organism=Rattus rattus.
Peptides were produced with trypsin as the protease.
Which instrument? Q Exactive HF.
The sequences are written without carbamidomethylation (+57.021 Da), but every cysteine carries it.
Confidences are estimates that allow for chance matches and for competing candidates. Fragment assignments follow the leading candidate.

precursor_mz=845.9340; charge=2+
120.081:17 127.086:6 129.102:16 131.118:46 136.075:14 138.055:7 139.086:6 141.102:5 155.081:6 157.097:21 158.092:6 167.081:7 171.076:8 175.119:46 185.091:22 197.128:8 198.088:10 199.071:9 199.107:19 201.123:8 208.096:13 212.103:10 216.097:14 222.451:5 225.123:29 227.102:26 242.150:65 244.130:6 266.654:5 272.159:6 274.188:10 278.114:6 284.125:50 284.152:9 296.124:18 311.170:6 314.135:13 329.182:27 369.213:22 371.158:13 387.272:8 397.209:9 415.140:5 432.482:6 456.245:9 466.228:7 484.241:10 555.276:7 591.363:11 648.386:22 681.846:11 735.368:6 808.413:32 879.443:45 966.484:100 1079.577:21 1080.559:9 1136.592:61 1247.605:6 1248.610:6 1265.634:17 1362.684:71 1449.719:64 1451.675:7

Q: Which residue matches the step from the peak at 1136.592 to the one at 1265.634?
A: Between the peaks lies a gap of 129.042, matching glutamate (E), for which the residue mass is 129.043.

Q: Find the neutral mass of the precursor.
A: In daltons, 1689.853, from (m/z − 1.00728) × 2.

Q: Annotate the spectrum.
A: 966.48 [y9]; 1362.68 [y13]; 242.15 [b2]; 1449.72 [y14]; 1136.59 [y11]; 284.13 [int PEG]; 175.12 [y1]; 879.44 [y8]; 808.41 [y7]; 225.12 [b2-17]; 329.18 [b3]; 227.10 [int PE]; 185.09 [int SP]; 648.39 [y6]; 1079.58 [y10]; 157.10 [int SP-28]; 199.11 [int PE-28]; 296.12 [int SPE-18]; 120.08 [immonium F]; 1265.63 [y12]; 216.10 [int QS]; 314.14 [int SPE]; 371.16 [int SPEG]; 681.85 [y13^2]; 591.36 [y5]; 198.09 [int QS-18]; 274.19 [y2]; 484.24 [int PEGLS]; 397.21 [int PEGL]; 387.27 [y3]; 201.12 [int LS]; 555.28 [b5]; 167.08 [int SP-18]; 1248.61 [y12-17]; 158.09 [y1-17]; 311.17 [b3-18]; 272.16 [int LSA]

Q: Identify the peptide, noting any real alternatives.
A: IQSPEGLSACGGFLVR [0.99]

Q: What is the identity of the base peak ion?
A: The peak at m/z 966.484 belongs to y9, i.e. the last 9 residues (SACGGFLVR), charge 1+.

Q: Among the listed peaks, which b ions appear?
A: b2, b3 and b5.

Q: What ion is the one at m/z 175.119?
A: The m/z 175.119 peak is y1, meaning the last residue (R), charge 1+.

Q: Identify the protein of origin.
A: Cathepsin G (Ctsg, P17977, Rattus norvegicus), residues 40 to 55; number of other genes with the same peptide: 1.